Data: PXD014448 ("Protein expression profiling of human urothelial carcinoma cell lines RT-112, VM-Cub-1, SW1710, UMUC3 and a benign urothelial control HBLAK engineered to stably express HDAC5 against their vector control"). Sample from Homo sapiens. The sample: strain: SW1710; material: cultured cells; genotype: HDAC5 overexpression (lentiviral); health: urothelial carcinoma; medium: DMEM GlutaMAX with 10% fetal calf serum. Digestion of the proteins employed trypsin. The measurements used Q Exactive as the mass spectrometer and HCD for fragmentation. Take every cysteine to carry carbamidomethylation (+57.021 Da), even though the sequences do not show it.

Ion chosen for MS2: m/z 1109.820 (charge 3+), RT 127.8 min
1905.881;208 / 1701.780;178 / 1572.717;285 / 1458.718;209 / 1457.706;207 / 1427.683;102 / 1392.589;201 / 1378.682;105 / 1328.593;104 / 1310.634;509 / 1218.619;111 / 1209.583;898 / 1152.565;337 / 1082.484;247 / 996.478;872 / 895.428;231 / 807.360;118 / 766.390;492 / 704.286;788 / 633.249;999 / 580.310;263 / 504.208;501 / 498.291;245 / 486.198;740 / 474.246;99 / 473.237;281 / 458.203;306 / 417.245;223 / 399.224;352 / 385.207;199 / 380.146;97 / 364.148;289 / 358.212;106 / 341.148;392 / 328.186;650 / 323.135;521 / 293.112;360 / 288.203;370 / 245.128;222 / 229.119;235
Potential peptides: {"VN(-nh3)GSYEALSGGSTSEGFEDFTGGVTEWYELR": "moderate"}
Neutral mass: 3326.438 Da
What each peak is:
- 633.249: b6
- 1209.583: y10
- 996.478: y7
- 704.286: b7
- 486.198: b5-H2O
- 323.135: b4-H2O
- 1310.634: y11
- 504.208: b5
- 766.390: y5
- 341.148: b4
- 288.203: y2
- 293.112: internal YE
- 1152.565: y9
- 364.148: internal YEA
- 1572.717: y13
- 580.310: y4
- 895.428: y6
- 417.245: y3
- 1458.718: y12+i
- 1905.881: y16
- 1457.706: y12
- 1701.780: y14
- 380.146: internal SYE